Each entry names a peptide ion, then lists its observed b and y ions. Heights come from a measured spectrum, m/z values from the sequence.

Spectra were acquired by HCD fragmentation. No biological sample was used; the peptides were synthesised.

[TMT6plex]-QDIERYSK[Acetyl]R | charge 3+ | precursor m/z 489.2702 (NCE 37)
	175.119;23 y1
	298.164;2 y4²⁺
	345.224;4 y2
	358.229;13 b1
	376.214;21 y5²⁺
	432.257;18 y3
	436.245;13 b5²⁺
	440.735;3 y6²⁺
	473.256;96 b2
	497.277;100 y7²⁺
	517.777;3 b6²⁺
	554.791;7 y8²⁺
	561.293;10 b7²⁺
	586.340;14 b3
	595.320;23 y4
	646.346;11 b8²⁺
	715.382;7 b4

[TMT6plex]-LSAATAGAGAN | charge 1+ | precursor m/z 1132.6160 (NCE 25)
	261.119;1 y3
	332.156;2 y4
	343.254;26 b1
	389.178;6 y5
	430.286;20 b2
	460.215;5 y6
	501.323;34 b3
	561.263;7 y7
	572.361;64 b4
	632.300;4 y8
	673.408;73 b5
	703.337;3 y9
	744.445;100 b6
	790.369;8 y10
	801.467;45 b7
	872.504;89 b8
	929.525;39 b9
	1000.562;86 b10

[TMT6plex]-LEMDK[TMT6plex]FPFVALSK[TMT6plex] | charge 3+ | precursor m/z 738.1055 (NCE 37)
	343.254;26 b1
	376.276;33 y1
	463.308;70 y2
	472.297;32 b2
	495.813;2 y7²⁺
	538.315;54 b5²⁺
	576.392;50 y3
	603.337;9 b3
	611.849;100 b6²⁺
	647.429;91 y4
	660.375;26 b7²⁺
	718.364;86 b4
	733.910;87 b8²⁺
	746.497;45 y5
	747.976;76 y9²⁺
	783.444;63 b9²⁺
	805.490;10 y10²⁺
	818.962;68 b10²⁺
	871.010;18 y11²⁺
	875.504;23 b11²⁺
	893.566;17 y6
	919.020;8 b12²⁺
	935.531;24 y12²⁺
	990.619;89 y7
	1075.622;10 b5
	1137.687;16 y8
	1222.691;13 b6
	1319.743;3 b7
	1466.812;4 b8
	1565.880;3 b9
	1636.917;4 b10

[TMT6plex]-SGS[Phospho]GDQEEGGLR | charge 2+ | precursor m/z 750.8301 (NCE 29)
	175.119;47 y1
	288.203;7 y2
	317.202;15 b1
	374.224;15 b2
	402.246;55 y4
	531.289;39 y5
	541.222;12 b3
	660.331;10 y6
	713.270;54 b5
	788.390;100 y7
	841.329;7 b6
	903.417;7 y8
	960.438;79 y9
	970.372;17 b7
	1099.414;18 b8
	1326.541;10 b11

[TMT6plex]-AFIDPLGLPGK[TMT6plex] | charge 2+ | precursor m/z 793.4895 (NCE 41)
	301.207;43 b1
	376.276;18 y1
	433.297;5 y2
	448.276;46 b2
	530.350;100 y3
	561.360;15 b3
	643.434;7 y4
	676.387;77 b4
	700.456;12 y5
	773.440;3 b5
	813.540;4 y6
	886.524;5 b6
	910.592;24 y7
	943.545;14 b7
	1025.619;2 y8
	1056.629;4 b8

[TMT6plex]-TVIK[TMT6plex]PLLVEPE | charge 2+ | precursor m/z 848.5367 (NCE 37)
	148.060;8 y1
	245.113;54 y2
	331.218;14 b1
	374.156;1 y3
	430.286;21 b2
	499.344;5 b5²⁺
	543.370;21 b3
	555.886;67 b6²⁺
	612.428;100 b7²⁺
	661.962;64 b8²⁺
	726.484;77 b9²⁺
	775.010;3 b10²⁺
	900.628;34 b4
	997.681;1 b5
	1110.765;11 b6
	1153.703;3 y8
	1223.849;14 b7
	1322.918;9 b8
	1451.960;7 b9

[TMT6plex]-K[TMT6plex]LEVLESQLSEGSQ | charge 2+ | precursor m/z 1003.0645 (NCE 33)
	147.076;15 y1
	234.108;11 y2
	291.130;8 y3
	420.173;6 y4
	507.205;11 y5
	587.428;9 b1
	620.289;6 y6
	629.395;22 b7²⁺
	693.424;100 b8²⁺
	700.512;6 b2
	749.966;65 b9²⁺
	793.482;37 b10²⁺
	829.555;15 b3
	858.003;28 b11²⁺
	886.514;25 b12²⁺
	928.623;15 b4
	930.030;17 b13²⁺
	1041.707;13 b5
	1170.750;21 b6
	1257.782;8 b7
	1385.840;14 b8
	1498.925;7 b9
	1585.957;3 b10